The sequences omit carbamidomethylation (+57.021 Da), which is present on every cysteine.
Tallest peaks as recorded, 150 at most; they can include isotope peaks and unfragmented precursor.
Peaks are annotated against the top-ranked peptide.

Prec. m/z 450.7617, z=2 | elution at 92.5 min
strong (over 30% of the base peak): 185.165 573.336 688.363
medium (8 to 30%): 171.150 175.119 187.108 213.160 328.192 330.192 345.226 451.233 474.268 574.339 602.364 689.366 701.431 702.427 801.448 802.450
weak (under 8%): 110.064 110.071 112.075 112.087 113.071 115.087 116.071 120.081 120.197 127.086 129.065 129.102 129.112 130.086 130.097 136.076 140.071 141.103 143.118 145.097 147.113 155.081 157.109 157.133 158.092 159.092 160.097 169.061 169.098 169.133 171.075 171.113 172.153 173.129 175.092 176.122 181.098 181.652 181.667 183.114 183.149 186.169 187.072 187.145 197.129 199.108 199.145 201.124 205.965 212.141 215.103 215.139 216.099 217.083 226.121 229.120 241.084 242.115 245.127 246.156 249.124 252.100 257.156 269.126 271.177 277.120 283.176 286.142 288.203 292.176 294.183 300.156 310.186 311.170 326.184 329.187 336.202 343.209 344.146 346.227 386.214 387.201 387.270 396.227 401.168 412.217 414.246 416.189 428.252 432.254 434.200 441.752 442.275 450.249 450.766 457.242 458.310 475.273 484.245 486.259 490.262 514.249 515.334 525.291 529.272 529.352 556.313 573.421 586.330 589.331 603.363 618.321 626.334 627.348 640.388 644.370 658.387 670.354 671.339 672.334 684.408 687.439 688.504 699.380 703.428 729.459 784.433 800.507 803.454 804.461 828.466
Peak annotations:
m/z 175.12: y1
m/z 288.20: y2
m/z 345.23: y3
m/z 474.27: y4
m/z 573.34: y5
m/z 688.36: y6
m/z 801.45: y7
m/z 213.16: b2
m/z 157.11: y1-18
m/z 158.09: y1-17
m/z 271.18: y2-17
m/z 457.24: y4-17
m/z 556.31: y5-17
m/z 670.35: y6-18
m/z 671.34: y6-17
m/z 185.17: a2
m/z 441.75: precursor-18^2+
m/z 143.12: int GL-28
m/z 169.06: int EG-18
m/z 171.11: int GL
m/z 187.07: int EG
m/z 187.11: int DV-28
m/z 201.12: int LD-28
m/z 215.10: int DV
m/z 229.12: int LD
m/z 286.14: int VEG
m/z 300.16: int EGL
m/z 344.15: int DVE
m/z 401.17: int DVEG
m/z 112.09: imm R-17
m/z 129.11: imm R
m/z 176.12: y1 13C
m/z 186.17: a2 13C
m/z 346.23: y3 13C
m/z 475.27: y4 13C
m/z 574.34: y5 13C
m/z 689.37: y6 13C
m/z 802.45: y7 13C
m/z 803.45: y7 13C2
m/z 804.46: y7 13C3
Peptide: VLDVEGLR (99%)
Modifications: none | Molecular formula: C39H69N11O13 | Calculated mass: 899.5076 Da | Intensity explained: 59% | Bonds covered: 7 of 7 | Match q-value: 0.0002 | Residues whose order the peaks leave open: none
Apparently also in the isolation window: VVVSQLVR, 2+, precursor 450.29. Ions: b2 199.15, y3 387.27, y4 515.33, y5 602.36, y6 701.43

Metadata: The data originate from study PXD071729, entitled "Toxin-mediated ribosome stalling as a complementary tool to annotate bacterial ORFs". Source organism: Mycobacterium tuberculosis H37Rv. The protease here was trypsin. The mass spectrometer used for acquisition was Orbitrap Eclipse.